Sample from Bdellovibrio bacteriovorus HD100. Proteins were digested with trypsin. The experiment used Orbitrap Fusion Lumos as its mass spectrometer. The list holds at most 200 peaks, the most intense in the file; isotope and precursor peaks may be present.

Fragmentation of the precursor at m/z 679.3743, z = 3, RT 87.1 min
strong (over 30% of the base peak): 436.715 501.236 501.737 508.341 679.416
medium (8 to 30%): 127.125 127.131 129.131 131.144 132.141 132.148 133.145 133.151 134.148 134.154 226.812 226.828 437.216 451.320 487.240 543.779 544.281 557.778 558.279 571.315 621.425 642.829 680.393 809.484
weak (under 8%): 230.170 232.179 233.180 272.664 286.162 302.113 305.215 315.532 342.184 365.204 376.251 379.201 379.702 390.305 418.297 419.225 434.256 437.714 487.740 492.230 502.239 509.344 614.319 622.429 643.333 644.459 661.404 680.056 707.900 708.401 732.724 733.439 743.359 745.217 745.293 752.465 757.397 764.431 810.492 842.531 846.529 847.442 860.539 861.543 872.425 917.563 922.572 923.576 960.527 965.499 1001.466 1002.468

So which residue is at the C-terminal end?
K = lysine.

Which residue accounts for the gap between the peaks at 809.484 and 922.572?
The two peaks differ by 113.088; this matches leucine or isoleucine (L/I), residue mass 113.084.

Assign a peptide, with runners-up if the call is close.
(+304.21)-EHWDEILGMLGK(+304.21), very strong, 99%

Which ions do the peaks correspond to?
127.125 -> reporter; 127.131 -> reporter; 129.131 -> reporter; 131.144 -> reporter; 132.141 -> reporter; 132.148 -> reporter; 133.145 -> reporter; 133.151 -> reporter; 134.148 -> reporter; 134.154 -> reporter; 286.162 -> b2++; 302.113 -> internal WD; 305.215 -> intact tag; 379.201 -> b3++; 379.702 -> b3++ isotope; 434.256 -> b1; 436.715 -> b4++; 437.216 -> b4++ isotope; 437.714 -> b4++ 2nd isotope; 451.320 -> y1; 492.230 -> b5-H2O++; 501.236 -> b5++; 501.737 -> b5++ isotope; 502.239 -> b5++ 2nd isotope; 508.341 -> y2; 509.344 -> y2 isotope; 557.778 -> b6++; 558.279 -> b6++ isotope; 571.315 -> b2; 614.319 -> b7++; 621.425 -> y3; 622.429 -> y3 isotope; 642.829 -> b8++; 643.333 -> b8++ isotope; 752.465 -> y4; 757.397 -> b3; 809.484 -> y5; 810.492 -> y5 isotope; 872.425 -> b4; 922.572 -> y6; 923.576 -> y6 isotope; 1001.466 -> b5; 1002.468 -> b5 isotope

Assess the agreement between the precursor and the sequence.
The calculated m/z equals 679.3759; accordingly, the error equals -2.3 ppm.

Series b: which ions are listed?
b1, b2, b3, b4, b5, b6, b7 and b8.